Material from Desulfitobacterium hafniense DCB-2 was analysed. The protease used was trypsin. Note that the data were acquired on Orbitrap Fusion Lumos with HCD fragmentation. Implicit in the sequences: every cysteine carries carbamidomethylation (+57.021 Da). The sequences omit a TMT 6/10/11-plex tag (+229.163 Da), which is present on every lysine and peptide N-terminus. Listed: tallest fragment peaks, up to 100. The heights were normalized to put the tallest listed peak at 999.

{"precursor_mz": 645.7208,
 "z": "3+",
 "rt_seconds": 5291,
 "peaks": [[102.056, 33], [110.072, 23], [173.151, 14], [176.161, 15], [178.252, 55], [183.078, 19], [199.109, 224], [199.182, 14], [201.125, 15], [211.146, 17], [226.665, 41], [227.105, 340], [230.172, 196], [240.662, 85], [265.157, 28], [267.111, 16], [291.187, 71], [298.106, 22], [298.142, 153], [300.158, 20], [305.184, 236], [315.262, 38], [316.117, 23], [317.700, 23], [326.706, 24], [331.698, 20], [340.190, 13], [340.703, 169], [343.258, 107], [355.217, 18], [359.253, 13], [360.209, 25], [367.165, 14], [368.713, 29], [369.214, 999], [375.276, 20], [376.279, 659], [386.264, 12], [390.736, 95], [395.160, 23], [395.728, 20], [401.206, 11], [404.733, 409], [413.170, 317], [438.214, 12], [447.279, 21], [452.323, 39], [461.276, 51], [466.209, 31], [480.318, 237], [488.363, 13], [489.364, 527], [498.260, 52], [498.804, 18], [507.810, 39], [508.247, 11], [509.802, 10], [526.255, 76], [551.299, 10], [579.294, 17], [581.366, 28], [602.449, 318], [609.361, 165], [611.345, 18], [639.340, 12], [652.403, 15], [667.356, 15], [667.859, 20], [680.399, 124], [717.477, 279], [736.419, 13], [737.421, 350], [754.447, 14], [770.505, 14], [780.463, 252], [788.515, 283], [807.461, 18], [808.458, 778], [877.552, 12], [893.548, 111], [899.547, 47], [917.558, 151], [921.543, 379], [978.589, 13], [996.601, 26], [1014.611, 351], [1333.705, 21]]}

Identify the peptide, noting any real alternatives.
LHEAGALPEADLIK
Estimated confidence: 99%

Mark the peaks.
m/z 369.21: b(5)++
m/z 808.46: b(6)
m/z 376.28: y(1)
m/z 489.36: y(2)
m/z 404.73: b(6)++
m/z 921.54: b(7)
m/z 1014.61: y(7)
m/z 737.42: b(5)
m/z 227.11: int PE
m/z 602.45: y(3)
m/z 413.17: int PEAD
m/z 788.52: y(5)
m/z 717.48: y(4)
m/z 780.46: a(6)
m/z 480.32: b(2)
m/z 305.18: b(3)++
m/z 199.11: int PE-CO
m/z 230.17: tag ion
m/z 340.70: b(4)++
m/z 609.36: b(3)
m/z 298.14: int PEA
m/z 917.56: y(6)
m/z 680.40: b(4)
m/z 893.55: a(7)
m/z 343.26: b(1)
m/z 240.66: b(2)++
m/z 526.26: int PEADL
m/z 461.28: b(7)++
m/z 899.55: y(6)-H2O
m/z 452.32: a(2)
m/z 507.81: y(7)++
m/z 315.26: a(1)
m/z 102.06: Imm-E
m/z 581.37: a(3)
m/z 996.60: y(7)-H2O
m/z 360.21: b(5)-H2O++
m/z 110.07: Imm-H
m/z 316.12: int EAD
m/z 298.11: int EAD-H2O
m/z 1333.71: b(11)
m/z 667.86: b(11)++ 13C
m/z 331.70: b(4)-H2O++
m/z 395.73: b(6)-H2O++
m/z 300.16: int ADL
m/z 498.80: y(7)-H2O++
m/z 211.15: int LP
m/z 267.11: int HE
m/z 667.36: b(11)++
m/z 652.40: a(4)
m/z 770.51: y(5)-H2O
m/z 340.19: int LPE
m/z 359.25: y(1)-NH3
m/z 639.34: int PEADLI
m/z 509.80: b(8)++

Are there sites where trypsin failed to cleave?
Missed cleavages: none.

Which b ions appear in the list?
b1, b2, b3, b4, b5, b6, b7, b8 and b11.